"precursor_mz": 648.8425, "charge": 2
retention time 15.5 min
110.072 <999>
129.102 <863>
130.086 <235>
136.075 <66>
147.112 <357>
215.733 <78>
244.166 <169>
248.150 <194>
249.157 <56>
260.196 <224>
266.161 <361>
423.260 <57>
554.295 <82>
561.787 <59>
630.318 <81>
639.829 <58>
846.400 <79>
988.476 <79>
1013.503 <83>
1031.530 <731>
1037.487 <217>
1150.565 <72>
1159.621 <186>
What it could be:
  HKGKYEMYLK (almost certain, 99%)
PTMs: none
Molecular formula: C60H93N15O15S
Calculated monoisotopic mass: 1295.6696 Da
Matched intensity: 90%
Cleavages seen: 7 of 9
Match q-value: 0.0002
Species: Homo sapiens
Precursor neutral mass: 1295.670 Da
Residues the ladder does not order: G3-K4, Y5-E6
Ion assignments:
  110.072 imm. H
  129.102 y1-H2O
  1031.530 y8
  266.161 b2
  147.112 y1
  130.086 y1-NH3
  260.196 y2
  1037.487 b8
  248.150 b2-H2O
  1159.621 y9
  1013.503 y8-H2O
  554.295 y4
  846.400 y6
  1150.565 b9
  136.075 imm. Y
  639.829 prec-H2O++
  423.260 y3

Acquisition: Organism of origin: Homo sapiens. Experimental condition: material: depleted plasma; treatment: adalimumab; clinical group: axial spondyloarthritis, non-responder. Proteins were digested with trypsin. Measurements were performed with Q Exactive HF as the instrument.